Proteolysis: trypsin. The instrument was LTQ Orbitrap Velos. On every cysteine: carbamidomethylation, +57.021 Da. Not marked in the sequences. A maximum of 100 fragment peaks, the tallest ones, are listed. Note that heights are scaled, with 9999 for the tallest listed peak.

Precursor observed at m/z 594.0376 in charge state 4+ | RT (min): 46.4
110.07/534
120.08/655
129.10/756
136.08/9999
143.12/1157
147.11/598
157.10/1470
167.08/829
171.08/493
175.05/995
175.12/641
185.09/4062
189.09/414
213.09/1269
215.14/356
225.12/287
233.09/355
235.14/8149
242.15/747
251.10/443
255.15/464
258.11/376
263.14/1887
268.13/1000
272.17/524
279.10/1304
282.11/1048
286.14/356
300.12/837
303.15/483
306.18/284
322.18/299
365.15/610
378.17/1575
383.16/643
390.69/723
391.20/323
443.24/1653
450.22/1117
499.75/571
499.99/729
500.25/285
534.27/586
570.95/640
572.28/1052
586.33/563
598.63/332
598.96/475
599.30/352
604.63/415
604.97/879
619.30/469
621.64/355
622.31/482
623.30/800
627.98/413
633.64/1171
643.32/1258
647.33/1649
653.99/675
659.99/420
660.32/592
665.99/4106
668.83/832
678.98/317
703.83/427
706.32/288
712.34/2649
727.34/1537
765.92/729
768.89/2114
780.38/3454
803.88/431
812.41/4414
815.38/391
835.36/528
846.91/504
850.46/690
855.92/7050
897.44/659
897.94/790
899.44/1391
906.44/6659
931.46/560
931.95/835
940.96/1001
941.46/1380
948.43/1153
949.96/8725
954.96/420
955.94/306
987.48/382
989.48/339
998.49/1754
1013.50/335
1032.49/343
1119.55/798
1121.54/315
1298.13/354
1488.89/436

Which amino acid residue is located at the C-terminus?
Arginine, written R.

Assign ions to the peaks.
y(1) +R 175.12
y(2) +P 272.17
y(4) +GN 443.24
y(5) +E 572.28
y(6) +A 643.32
y(7) +H 780.38
y(7)^2 390.69
y(10)^2 +RWD 619.30
y(11)^2 +V 668.83
y(12)^2 +S 712.34
y(13)^2 +L 768.89
y(14)^2 +S 812.41
y(15)^2 +S 855.92
y(15)^3 570.95
y(16)^2 +T 906.44
y(16)^3 604.63
y(17)^2 +S 949.96
y(17)^3 633.64
y(18)^2 +P 998.49
y(18)^3 665.99
y(18)^4 499.75
b(2) +VY 263.14
b(3) +D 378.17
y(2)-17 255.15
y(11)-17^2 660.32
y(12)-17^2 703.83
y(15)-18^2 846.91
y(16)-18^2 897.44
y(16)-17^2 897.94
y(17)-18^2 940.96
y(17)-17^2 941.46
y(18)-18^2 989.48
a(2) 235.14
int PS-28 157.10
int PS-18 167.08
int ST-18 171.08
int PS 185.09
int ST 189.09
int DP 213.09
int YD-28 251.10
int AEG 258.11
int PST-18 268.13
int YD 279.10
int DPS-18 282.11
int PST 286.14
int DPS 300.12
H immonium 110.07
Y immonium 136.08
y(18)^4 iso1 499.99
y(16)^3 iso1 604.97

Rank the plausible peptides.
VYDPSTSSLSVRWDHAEGNPR
Estimated confidence: 99%